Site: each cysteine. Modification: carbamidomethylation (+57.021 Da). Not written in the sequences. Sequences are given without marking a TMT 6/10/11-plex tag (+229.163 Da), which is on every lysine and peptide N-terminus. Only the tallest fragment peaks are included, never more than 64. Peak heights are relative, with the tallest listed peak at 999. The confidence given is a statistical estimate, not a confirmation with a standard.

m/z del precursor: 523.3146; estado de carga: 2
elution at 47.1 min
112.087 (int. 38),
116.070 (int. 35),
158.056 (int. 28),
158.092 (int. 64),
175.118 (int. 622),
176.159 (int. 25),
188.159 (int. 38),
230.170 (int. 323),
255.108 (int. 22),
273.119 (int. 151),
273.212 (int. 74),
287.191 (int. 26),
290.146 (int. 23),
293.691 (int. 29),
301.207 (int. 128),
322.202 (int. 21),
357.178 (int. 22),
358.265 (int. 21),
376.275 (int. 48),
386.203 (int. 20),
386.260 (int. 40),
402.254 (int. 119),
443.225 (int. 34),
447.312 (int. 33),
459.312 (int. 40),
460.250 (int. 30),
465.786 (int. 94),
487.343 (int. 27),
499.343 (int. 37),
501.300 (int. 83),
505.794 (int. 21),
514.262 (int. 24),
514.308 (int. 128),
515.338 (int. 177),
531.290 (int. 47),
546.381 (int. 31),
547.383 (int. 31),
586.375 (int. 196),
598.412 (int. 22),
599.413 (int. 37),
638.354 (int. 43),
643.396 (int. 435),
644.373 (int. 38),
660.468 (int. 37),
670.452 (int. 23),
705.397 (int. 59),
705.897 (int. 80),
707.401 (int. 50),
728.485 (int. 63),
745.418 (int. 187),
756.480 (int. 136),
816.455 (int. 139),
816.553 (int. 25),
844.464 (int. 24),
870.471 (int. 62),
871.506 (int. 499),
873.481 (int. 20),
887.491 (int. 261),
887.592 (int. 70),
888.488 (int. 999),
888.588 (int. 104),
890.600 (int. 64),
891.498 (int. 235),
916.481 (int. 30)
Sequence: ATLAGLDR
How sure: 0.99
Elemental formula: C42[13C]4H81N12[15N]O14
Calculated monoisotopic mass: 1044.6130 Da
Precursor error: +1.5 ppm
Intensity explained: 54%
Cleavages seen: 7 of 7
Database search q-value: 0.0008
Order not fixed by the main ion series: none
Interpreted peaks:
112.087,imm(R-NH3)
158.092,y1-NH3
175.118,y1
230.170,tag ion
273.119,y2-NH3
273.212,a1
290.146,y2
301.207,b1
357.178,int. AGLD
386.203,y3-NH3
402.254,b2
443.225,y4-NH3
460.250,y4
487.343,a3
514.262,y5-NH3
514.308,precursor-H2O^2+
515.338,b3
531.290,y5
586.375,b4
643.396,b5
644.373,y6
728.485,a6
745.418,y7
756.480,b6
871.506,b7

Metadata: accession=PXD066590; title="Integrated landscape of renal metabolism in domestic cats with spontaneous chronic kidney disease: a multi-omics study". Species: Felis catus. The sample: material: kidney cortex. Proteins were subjected to digestion with trypsin. The experiment used Orbitrap Fusion Lumos as its mass spectrometer.